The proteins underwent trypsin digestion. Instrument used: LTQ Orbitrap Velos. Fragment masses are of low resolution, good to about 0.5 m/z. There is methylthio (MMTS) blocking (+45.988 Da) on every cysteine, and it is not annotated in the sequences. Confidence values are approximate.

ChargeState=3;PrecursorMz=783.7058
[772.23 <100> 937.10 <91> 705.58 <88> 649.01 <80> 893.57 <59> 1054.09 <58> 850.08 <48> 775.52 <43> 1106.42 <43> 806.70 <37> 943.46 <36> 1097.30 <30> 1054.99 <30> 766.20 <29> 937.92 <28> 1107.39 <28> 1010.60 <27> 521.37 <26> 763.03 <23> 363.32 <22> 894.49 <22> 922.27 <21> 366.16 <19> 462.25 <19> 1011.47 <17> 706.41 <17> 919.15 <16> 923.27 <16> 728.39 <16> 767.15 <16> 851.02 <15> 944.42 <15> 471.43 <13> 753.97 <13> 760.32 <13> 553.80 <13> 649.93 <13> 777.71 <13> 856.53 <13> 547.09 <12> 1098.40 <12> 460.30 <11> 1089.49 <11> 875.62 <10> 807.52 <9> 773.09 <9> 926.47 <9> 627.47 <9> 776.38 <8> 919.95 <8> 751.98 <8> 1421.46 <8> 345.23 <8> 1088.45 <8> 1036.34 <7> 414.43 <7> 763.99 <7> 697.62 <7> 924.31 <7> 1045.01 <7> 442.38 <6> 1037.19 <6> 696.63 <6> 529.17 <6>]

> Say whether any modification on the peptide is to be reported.
No, none.

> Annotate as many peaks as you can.
937.10 = y18^2+; 705.58 = y13^2+; 649.01 = y12^2+; 893.57 = y17^2+; 1054.09 = y20^2+; 850.08 = y16^2+; 806.70 = y15^2+; 1010.60 = y19^2+; 521.37 = y9^2+; 763.03 = y14^2+; 922.27 = b9-18; 923.27 = b9-18 M+1; 753.97 = y14-18^2+; 777.71 = precursor-18^3+; 926.47 = y8-18; 1088.45 = b21^2+; 1036.34 = b10-17; 1045.01 = y20-18^2+

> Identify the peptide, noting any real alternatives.
QNSFSSSSDLPSAPVDTSNRPR
Confidence in the match: confident, 99%
Alternative assignments: none